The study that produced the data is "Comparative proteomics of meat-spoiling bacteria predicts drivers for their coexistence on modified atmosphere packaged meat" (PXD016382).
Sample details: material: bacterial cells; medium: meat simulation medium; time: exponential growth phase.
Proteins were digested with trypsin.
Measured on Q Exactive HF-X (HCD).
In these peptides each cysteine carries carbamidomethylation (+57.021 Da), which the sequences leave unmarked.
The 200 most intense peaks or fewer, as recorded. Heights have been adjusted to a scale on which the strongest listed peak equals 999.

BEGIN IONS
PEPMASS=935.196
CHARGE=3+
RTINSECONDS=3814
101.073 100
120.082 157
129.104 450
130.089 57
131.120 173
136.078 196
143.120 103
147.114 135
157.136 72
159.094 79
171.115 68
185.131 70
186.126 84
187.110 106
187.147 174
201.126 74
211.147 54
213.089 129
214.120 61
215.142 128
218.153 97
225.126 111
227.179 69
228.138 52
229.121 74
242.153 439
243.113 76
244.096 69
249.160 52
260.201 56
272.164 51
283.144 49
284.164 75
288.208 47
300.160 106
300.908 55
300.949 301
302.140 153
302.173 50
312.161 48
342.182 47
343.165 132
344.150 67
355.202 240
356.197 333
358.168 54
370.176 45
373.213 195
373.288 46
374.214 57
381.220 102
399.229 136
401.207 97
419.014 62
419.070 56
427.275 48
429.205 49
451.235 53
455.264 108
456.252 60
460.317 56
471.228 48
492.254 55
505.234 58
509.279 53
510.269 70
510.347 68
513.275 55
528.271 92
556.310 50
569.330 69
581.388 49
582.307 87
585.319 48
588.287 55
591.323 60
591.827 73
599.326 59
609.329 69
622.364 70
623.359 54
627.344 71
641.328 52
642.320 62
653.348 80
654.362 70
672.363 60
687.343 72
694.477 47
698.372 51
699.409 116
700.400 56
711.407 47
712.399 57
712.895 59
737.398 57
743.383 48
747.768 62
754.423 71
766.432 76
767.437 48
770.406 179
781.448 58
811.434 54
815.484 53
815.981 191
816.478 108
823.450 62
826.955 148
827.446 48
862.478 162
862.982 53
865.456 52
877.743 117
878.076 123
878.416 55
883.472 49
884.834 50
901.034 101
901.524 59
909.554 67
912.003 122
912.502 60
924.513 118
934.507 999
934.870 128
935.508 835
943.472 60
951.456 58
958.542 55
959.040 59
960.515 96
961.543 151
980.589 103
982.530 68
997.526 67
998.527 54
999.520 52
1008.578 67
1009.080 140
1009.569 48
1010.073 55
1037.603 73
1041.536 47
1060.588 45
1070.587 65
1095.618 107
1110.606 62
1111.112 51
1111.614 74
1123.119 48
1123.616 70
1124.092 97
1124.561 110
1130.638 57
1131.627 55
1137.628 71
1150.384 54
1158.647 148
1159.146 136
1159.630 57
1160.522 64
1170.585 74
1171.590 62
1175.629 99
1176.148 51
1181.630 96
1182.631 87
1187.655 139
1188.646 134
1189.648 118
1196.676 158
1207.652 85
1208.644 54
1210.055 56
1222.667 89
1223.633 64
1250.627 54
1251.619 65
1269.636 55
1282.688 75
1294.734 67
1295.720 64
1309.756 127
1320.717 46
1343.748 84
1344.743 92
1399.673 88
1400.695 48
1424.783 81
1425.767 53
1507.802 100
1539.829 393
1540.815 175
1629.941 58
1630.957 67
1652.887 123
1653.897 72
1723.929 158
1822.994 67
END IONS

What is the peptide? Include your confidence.
IQNVEGLEVVAINDLTDASQLAHLLK, probability 99%

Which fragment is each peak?
y1 at 147.114, y2 at 260.201, y3 at 373.288, y3^2+ at 187.147, y4 at 510.347, y5 at 581.388, y6 at 694.477, y8 at 909.554, y9 at 980.589, y10 at 1095.618, y11 at 1196.676, y12 at 1309.756, y13 at 1424.783, y13^2+ at 712.895, y21^2+ at 1110.606, b2 at 242.153, b3 at 356.197, b4 at 455.264, b6 at 641.328, b7 at 754.423, b8 at 883.472, b9 at 982.530, y1-H2O at 129.104, y1-NH3 at 130.089, b2-NH3 at 225.126, b7-NH3 at 737.398, b8-H2O at 865.456, b25-NH3^2+ at 1320.717, imm(Q) at 101.073, y21^2+ isotope at 1111.112, y21^2+ 2nd isotope at 1111.614

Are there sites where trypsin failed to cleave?
Count: 0.

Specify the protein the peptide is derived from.
Glyceraldehyde-3-phosphate dehydrogenase (gap, A0A1D2K175, Brochothrix thermosphacta), residues 21 to 46 (other genes whose proteins hold it: 1).

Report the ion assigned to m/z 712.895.
The ion at m/z 712.895 is y13^2+, corresponding to the last 13 residues (DLTDASQLAHLLK), charge 2+.